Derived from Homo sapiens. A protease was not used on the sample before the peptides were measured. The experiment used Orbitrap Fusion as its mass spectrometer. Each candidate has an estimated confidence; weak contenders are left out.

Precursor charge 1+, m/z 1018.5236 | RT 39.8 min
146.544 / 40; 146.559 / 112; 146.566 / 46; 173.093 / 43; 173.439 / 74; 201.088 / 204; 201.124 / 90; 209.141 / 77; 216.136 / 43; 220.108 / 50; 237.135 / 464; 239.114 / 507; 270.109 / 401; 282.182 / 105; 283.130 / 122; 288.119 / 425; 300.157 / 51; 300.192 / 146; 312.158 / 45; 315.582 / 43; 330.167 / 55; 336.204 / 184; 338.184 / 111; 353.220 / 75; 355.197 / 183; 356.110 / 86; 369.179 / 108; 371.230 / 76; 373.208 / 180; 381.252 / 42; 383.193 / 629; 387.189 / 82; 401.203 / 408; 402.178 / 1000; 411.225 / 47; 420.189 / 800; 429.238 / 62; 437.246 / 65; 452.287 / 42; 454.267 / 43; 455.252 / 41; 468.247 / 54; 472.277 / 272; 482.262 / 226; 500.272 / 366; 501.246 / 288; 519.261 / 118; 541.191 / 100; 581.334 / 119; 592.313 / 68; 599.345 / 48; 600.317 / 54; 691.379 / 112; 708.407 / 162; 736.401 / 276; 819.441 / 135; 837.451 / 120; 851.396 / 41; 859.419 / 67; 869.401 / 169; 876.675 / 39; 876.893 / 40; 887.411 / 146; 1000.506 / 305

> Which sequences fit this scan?
AESIVVHTY - very strong

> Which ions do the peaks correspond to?
- a2, 173.09
- b2, 201.09
- SI internal, 201.12
- VH-CO internal, 209.14
- VH internal, 237.14
- HT internal, 239.11
- SIV-H2O internal, 282.18
- y2, 283.13
- b3, 288.12
- SIV internal, 300.19
- ESI-H2O internal, 312.16
- ESI internal, 330.17
- VVH internal, 336.20
- VHT internal, 338.18
- a4, 373.21
- b4-H2O, 383.19
- b4, 401.20
- y3-H2O, 402.18
- y3, 420.19
- ESIV internal, 429.24
- a5, 472.28
- b5-H2O, 482.26
- b5, 500.27
- y4-H2O, 501.25
- y4, 519.26
- b6-H2O, 581.33
- b6, 599.35
- y5-H2O, 600.32
- a7, 708.41
- b7, 736.40
- b8-H2O, 819.44
- b8, 837.45
- precursor-H2O, 1000.51

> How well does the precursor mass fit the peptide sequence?
The error is +3.2 ppm, given a calculated m/z of 1018.5204.

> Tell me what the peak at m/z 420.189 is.
The identity of the m/z 420.189 peak is y3: the last 3 residues (HTY), charge 1+.

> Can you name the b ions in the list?
b2, b3, b4, b5, b6, b7 and b8.